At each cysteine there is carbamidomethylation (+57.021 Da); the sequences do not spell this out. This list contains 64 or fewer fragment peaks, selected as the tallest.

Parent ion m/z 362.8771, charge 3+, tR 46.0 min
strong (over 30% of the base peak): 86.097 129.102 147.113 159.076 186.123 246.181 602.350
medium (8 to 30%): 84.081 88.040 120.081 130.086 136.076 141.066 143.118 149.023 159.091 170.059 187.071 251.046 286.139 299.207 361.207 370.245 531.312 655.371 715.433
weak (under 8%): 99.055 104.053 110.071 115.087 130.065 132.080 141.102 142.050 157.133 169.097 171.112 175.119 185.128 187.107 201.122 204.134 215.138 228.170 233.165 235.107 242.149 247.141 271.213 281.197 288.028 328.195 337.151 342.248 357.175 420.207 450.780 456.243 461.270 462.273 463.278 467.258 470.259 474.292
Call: DAGKIAGLDVK
Assignment confidence: high, 99%
Chemical formula: C47H83N13O16
Theoretical neutral mass: 1085.6081 Da
Precursor mass error: +1.3 ppm
Intensity explained: 75%
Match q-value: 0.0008
Order taken from the database: D1-A2, G3-K4
Ions assigned:
- immonium K-NH3, 84.081
- immonium L/I, 86.097
- a(1), 88.040
- y(1)-H2O, 129.102
- y(1)-NH3, 130.086
- int(GL-CO), 143.118
- y(1), 147.113
- int(IA-CO), 157.133
- a(2), 159.076
- int(GL), 171.112
- int(IA), 185.128
- int(GK), 186.123
- b(2), 187.071
- y(2)-H2O, 228.170
- int(IAG), 242.149
- y(2), 246.181
- int(GLD), 286.139
- int(GKI), 299.207
- int(AGLD), 357.175
- y(3), 361.207
- int(AGKI), 370.245
- y(9)++, 450.780
- b(5)-H2O, 467.258
- y(4), 474.292
- y(5), 531.312
- y(6), 602.350
- y(7), 715.433

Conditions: Digestion was done with trypsin.